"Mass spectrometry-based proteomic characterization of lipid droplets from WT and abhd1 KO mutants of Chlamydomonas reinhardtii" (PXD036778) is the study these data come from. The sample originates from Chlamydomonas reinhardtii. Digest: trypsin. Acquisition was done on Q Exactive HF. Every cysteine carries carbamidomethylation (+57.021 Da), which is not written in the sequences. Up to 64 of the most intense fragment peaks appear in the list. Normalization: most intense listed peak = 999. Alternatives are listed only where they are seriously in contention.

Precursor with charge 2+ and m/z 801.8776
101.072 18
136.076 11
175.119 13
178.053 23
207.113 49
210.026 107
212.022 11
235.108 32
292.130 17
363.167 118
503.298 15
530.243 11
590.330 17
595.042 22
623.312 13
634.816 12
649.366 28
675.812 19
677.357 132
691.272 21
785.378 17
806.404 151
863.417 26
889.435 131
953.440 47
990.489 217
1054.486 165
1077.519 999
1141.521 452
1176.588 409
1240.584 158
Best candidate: AYQVSTM(+15.99)ESSSGLAR
Probability correct: 0.99
Modified residues: oxidation on M7
Chemical formula: C65H107N19O26S
Precursor mass error: +3.2 ppm
Explained intensity: 91%
Bond coverage: 10 of 14
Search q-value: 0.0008
Protein: Uncharacterized protein (CHLRE_02g073600v5, A8I9S4)
Residues: 4-18
Observed mass: 1601.741 Da
Peptide ends: one end was not made by the enzyme
Residues the ladder does not order: A1-Y2, S11-A14
Labelled peaks: {"101.07": "Imm-Q", "136.08": "Imm-Y", "175.12": "y1", "207.11": "a2", "235.11": "b2", "363.17": "b3", "503.30": "y5", "590.33": "y6", "675.81": "y13-H2O²⁺", "677.36": "y7", "806.40": "y8", "889.44": "y9-CH4SO", "953.44": "y9", "990.49": "y10-CH4SO", "1054.49": "y10", "1077.52": "y11-CH4SO", "1141.52": "y11", "1176.59": "y12-CH4SO", "1240.58": "y12"}